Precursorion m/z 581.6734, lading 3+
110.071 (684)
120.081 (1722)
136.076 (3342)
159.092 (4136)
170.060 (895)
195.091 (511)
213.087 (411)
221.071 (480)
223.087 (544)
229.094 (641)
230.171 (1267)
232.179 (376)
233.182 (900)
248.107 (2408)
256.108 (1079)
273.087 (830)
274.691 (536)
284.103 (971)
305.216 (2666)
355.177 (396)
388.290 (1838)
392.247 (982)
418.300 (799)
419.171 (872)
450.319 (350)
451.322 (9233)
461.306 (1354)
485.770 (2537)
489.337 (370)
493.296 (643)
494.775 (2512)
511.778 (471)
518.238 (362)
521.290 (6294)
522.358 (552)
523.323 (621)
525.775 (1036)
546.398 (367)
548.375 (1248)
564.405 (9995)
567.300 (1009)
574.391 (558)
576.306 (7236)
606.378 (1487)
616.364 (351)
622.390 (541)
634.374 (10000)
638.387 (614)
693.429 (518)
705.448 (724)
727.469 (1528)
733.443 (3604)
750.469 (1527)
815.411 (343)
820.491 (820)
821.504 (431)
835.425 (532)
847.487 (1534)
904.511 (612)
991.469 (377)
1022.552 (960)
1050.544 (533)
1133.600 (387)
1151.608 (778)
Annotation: 451.322 y1, 564.405 y2, 727.469 y3, 392.247 b1, 521.290 b2, 634.374 b3, 733.443 b4, 546.398 y2-H2O, 616.364 b3-H2O, 493.296 a2, 606.378 a3, 705.448 a4, 256.108 N(-17.03)W-CO internal, 284.103 N(-17.03)W internal, 136.076 Y immonium, 159.092 W immonium, 305.216 whole tag
Candidate sequences:
#1 (+304.21)-SELVN(-17.03)WYLK(+304.21): 0.25
Measured neutral mass: 1741.998 Da

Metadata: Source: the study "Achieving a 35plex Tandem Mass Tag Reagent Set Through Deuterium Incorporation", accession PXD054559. In terms of species, the sample is from Homo sapiens. Digestion of the proteins employed trypsin. Spectra were acquired by HCD fragmentation.